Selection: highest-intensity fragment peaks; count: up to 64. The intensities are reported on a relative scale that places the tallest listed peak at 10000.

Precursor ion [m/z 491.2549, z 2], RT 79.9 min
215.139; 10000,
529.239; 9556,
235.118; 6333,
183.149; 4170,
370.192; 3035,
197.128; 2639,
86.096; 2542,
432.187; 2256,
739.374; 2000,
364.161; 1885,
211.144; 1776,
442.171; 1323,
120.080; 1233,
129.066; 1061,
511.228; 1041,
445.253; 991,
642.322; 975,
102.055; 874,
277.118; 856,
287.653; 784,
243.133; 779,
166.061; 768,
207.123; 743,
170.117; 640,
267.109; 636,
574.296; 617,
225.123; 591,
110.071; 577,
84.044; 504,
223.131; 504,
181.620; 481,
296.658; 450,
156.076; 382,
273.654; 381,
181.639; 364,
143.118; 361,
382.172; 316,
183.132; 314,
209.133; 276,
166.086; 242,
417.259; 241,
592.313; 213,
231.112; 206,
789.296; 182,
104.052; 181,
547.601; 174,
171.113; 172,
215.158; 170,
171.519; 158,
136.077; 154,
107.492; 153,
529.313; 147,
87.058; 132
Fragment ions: 166.086 = y1, 432.187 = y3, 529.239 = y4, 642.322 = y5, 739.374 = y6, 370.192 = y6++, 243.133 = b2, 277.118 = y2-H2O, 511.228 = y4-H2O, 225.123 = b2-H2O, 102.055 = a1, 215.139 = a2, 183.149 = int. IP-CO, 207.123 = int. PH-CO, 211.144 = int. IP, 235.118 = int. PH, 267.109 = int. HE, 364.161 = int. PHE, 445.253 = int. PLPH, 574.296 = int. PLPHE, 84.044 = imm(E-H2O), 86.096 = imm(L/I), 110.071 = imm(H), 120.080 = imm(F)
Peptide: EIPLPHEF
Chance of being right: 99%
Not ruled out: none in contention
Modifications: none
Molecular formula: C47H68N10O13
Order taken from the database: E1-I2, H6-E7

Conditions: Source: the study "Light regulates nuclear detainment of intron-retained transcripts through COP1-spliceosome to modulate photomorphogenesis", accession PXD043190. The sample was sourced from Arabidopsis thaliana. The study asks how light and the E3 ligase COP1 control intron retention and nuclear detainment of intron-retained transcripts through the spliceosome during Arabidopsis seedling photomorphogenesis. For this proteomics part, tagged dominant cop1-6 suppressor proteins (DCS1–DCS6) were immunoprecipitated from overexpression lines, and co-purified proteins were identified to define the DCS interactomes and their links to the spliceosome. The sample: genotype: DCS2 overexpression (YFP tag); treatment: immunoprecipitation bait DCS2 (YFP tag). Proteolytic enzyme: trypsin. Mass spectrometer Orbitrap Fusion, fragmentation HCD.